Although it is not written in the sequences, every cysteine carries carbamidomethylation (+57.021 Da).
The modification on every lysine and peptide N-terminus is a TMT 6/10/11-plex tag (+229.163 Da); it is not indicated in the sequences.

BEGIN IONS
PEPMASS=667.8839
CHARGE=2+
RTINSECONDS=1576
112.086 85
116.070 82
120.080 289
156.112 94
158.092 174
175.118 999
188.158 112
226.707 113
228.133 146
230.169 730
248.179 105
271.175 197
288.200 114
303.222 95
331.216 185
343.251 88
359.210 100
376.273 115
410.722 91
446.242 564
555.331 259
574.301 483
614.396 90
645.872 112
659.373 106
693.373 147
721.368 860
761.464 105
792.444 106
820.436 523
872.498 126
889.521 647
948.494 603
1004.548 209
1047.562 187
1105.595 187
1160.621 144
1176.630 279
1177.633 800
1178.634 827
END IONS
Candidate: TDQFVQVLR (high)
PTMs: only the fixed ones | Elemental formula: C57[13C]4H100N15[15N]O17 | Calculated monoisotopic mass: 1333.7557 Da | Precursor error: -1.8 ppm | Order not shown by the fragments: none
Assigned peaks:
112.086,immonium R-NH3
120.080,immonium F
158.092,y1-NH3
175.118,y1
228.133,VQ internal
230.169,whole tag
271.175,y2-NH3
288.200,y2
303.222,a1
331.216,b1
446.242,b2
574.301,b3
614.396,y5
659.373,prec-NH3 2+
693.373,a4
721.368,b4
761.464,y6
792.444,a5
820.436,b5
872.498,y7-NH3
889.521,y7
948.494,b6
1004.548,y8
1047.562,b7

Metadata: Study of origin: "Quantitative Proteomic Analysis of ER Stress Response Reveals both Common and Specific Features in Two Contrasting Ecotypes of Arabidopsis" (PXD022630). The specimen is from Arabidopsis thaliana. Sample conditions: material: whole seedlings. Proteins were cut into peptides with trypsin. Spectra were acquired by HCD fragmentation; the instrument was Q Exactive.